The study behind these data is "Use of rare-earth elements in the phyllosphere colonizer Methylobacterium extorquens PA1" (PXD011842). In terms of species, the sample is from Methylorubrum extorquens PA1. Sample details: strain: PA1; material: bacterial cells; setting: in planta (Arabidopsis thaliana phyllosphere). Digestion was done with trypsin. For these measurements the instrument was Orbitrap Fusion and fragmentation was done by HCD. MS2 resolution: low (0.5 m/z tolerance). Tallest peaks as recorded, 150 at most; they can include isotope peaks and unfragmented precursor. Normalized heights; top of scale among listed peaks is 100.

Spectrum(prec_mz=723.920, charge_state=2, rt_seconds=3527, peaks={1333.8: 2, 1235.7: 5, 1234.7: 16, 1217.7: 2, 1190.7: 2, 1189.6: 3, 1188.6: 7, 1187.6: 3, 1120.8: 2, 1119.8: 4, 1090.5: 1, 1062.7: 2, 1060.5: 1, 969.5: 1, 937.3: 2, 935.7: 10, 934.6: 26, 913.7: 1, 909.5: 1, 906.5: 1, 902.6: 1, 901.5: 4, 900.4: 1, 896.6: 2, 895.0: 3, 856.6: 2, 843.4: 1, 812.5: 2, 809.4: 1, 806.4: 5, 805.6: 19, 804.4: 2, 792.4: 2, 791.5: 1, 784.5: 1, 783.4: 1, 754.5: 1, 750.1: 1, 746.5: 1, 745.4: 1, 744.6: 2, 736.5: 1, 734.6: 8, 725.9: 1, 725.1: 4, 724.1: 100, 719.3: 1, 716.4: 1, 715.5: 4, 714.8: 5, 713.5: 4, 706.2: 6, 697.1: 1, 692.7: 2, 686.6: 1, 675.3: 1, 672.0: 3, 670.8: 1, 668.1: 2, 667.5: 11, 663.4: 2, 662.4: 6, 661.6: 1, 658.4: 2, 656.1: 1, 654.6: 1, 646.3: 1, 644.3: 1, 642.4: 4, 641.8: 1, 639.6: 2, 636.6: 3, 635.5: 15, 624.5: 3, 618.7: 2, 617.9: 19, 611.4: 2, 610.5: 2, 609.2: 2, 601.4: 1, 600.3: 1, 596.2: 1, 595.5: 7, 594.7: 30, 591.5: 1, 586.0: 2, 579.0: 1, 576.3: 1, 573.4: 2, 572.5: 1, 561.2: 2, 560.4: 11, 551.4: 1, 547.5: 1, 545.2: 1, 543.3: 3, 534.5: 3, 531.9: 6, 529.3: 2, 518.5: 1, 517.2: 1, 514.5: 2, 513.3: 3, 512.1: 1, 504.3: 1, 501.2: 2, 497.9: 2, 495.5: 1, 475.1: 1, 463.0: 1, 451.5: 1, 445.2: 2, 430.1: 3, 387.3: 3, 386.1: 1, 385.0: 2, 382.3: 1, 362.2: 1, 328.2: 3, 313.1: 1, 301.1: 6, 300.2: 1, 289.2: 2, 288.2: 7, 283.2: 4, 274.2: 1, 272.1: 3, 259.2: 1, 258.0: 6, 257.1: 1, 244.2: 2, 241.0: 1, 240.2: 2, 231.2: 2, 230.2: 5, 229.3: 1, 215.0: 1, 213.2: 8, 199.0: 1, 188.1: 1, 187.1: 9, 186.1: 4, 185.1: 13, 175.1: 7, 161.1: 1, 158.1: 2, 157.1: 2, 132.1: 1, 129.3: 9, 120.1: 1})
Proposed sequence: IVDGKEAVTFLVR, 99%
Monoisotopic mass: 1445.8242 Da
Bond coverage: 12 of 12
Residues whose order the peaks leave open: none
Peak identities:
175.1 → y1
274.2 → y2
387.3 → y3
534.5 → y4
635.5 → y5
734.6 → y6
805.6 → y7
934.6 → y8
1062.7 → y9
531.9 → y9++
1119.8 → y10
560.4 → y10++
1234.7 → y11
617.9 → y11++
1333.8 → y12
667.5 → y12++
213.2 → b2
328.2 → b3
513.3 → b5
642.4 → b6
713.5 → b7
812.5 → b8
157.1 → y1-H2O
1217.7 → y11-NH3
896.6 → b9-NH3
185.1 → a2
300.2 → a3
714.8 → prec-H2O++
120.1 → immonium F
636.6 → y5 iso1
806.4 → y7 iso1
935.7 → y8 iso1
1120.8 → y10 iso1
1235.7 → y11 iso1